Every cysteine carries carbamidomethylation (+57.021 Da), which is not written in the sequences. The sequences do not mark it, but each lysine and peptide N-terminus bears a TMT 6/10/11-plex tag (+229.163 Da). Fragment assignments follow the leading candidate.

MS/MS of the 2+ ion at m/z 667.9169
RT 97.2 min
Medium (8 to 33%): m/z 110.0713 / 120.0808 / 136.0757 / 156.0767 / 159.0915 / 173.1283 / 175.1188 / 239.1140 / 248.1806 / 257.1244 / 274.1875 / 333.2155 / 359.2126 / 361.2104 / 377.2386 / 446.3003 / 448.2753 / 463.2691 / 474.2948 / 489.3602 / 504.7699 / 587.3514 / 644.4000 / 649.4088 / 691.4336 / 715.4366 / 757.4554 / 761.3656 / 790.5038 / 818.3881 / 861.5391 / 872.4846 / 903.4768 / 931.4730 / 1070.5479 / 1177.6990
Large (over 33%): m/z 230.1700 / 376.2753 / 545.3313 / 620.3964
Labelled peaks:
376.2753 y(1)
620.3964 y(3)
691.4336 y(4)
790.5038 y(5)
861.5391 y(6)
361.2104 b(1)
474.2948 b(2)
545.3313 b(3)
644.4000 b(4)
715.4366 b(5)
333.2155 a(1)
446.3003 a(2)
120.0808 immonium F
230.1700 whole tag
Peptide matches:
  MIAVAPFK: 0.99
Modified residues: only the fixed ones; Molecular formula: C58[13C]8H109N11[15N]2O13S; Theoretical neutral mass: 1333.8198 Da; Precursor mass error: -0.4 ppm; Intensity explained: 53%; Backbone bonds with an ion: 6 of 7; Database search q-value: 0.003; Protein: Glutathione S-transferase A4 (Gsta4, P24472); Protein's organism: Mus musculus; Observed mass: 1333.819 Da; Stretches of unproven order: P6-F7

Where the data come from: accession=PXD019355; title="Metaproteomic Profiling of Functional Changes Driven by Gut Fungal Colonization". The sample was prepared from Mus musculus. Proteolysis: trypsin. For these measurements the instrument was Orbitrap Fusion Lumos and fragmentation was done by HCD.